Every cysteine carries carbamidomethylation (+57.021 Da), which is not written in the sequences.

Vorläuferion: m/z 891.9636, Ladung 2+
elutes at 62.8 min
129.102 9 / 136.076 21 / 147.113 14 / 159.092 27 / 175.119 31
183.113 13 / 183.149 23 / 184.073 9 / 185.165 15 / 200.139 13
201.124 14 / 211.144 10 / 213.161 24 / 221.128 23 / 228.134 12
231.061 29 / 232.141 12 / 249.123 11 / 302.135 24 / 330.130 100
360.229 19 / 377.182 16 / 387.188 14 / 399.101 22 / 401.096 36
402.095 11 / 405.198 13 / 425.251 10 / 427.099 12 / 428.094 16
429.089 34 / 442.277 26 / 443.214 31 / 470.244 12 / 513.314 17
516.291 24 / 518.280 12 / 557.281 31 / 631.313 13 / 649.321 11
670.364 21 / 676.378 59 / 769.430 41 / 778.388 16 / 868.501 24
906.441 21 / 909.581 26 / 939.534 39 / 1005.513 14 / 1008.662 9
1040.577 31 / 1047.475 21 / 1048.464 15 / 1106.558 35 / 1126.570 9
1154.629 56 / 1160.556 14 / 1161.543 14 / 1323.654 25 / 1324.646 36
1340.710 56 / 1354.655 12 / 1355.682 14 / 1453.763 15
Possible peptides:
* DDVIWNTAVVISHTGR (99%)
Modifications: none; Matched intensity: 44%; Bond coverage: 13 of 15; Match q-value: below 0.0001; Precursor neutral mass: 1781.913 Da
Assigned peaks:
y1: 175.119
y2: 232.141
y4: 470.244
y5: 557.281
y6: 670.364
y7: 769.430
y8: 868.501
y9: 939.534
y10: 1040.577
y11: 1154.629
y12: 1340.710
b2: 231.061
b3: 330.130
b4: 443.214
a3: 302.135
IS-H2O internal: 183.113
VI-CO internal: 185.165
IS internal: 201.124
VI internal: 213.161
immonium W: 159.092
Likely interfering peptide: TFQVGGNPWNCNCDTQFMLEEK, charge 3, m/z 892.39; its peaks: y1 147.113, b2 249.123, b3 377.182, y3 405.198, y4 518.280, y5 649.321

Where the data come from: The digestion used trypsin. How were the ions fragmented? By HCD.